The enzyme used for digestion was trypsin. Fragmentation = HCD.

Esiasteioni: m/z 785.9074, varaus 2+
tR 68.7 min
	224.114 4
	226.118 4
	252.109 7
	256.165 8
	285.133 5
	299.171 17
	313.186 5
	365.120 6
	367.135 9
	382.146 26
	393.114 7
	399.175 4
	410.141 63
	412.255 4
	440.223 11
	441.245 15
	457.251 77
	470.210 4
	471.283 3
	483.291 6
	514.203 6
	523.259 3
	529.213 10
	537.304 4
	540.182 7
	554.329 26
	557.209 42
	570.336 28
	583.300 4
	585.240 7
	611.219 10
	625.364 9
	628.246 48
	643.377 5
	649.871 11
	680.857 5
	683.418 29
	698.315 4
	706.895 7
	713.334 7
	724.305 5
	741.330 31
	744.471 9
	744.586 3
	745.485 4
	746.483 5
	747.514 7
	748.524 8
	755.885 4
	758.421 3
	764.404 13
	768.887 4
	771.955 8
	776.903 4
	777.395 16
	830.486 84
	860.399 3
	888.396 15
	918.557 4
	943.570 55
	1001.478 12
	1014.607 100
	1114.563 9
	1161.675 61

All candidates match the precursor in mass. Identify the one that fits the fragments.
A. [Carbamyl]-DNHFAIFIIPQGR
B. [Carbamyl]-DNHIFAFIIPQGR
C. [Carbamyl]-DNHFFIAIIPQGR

The answer is A. In terms of matched b and y ions, the counts are 16 for A, 12 for B and 12 for C.

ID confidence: 99%
Assigned peaks: y4 = 457.251 | y5 = 570.336 | y6 = 683.418 | y7 = 830.486 | y8 = 943.570 | y9 = 1014.607 | y10 = 1161.675 | y11²⁺ = 649.871 | y12²⁺ = 706.895 | b3 = 410.141 | b4 = 557.209 | b5 = 628.246 | b6 = 741.330 | b7 = 888.396 | b8 = 1001.478 | b9 = 1114.563 | y4-NH3 = 440.223 | b3-NH3 = 393.114 | b4-NH3 = 540.182 | b5-NH3 = 611.219 | b6-NH3 = 724.305 | a3 = 382.146 | a4 = 529.213 | a6 = 713.334 | a7 = 860.399 | parent-H2O²⁺ = 776.903 | parent-NH3²⁺ = 777.395 | internal NH-CO = 224.114 | internal PQ = 226.118 | internal NH = 252.109 | internal HF = 285.133 | internal NHF = 399.175 | internal NHFA = 470.210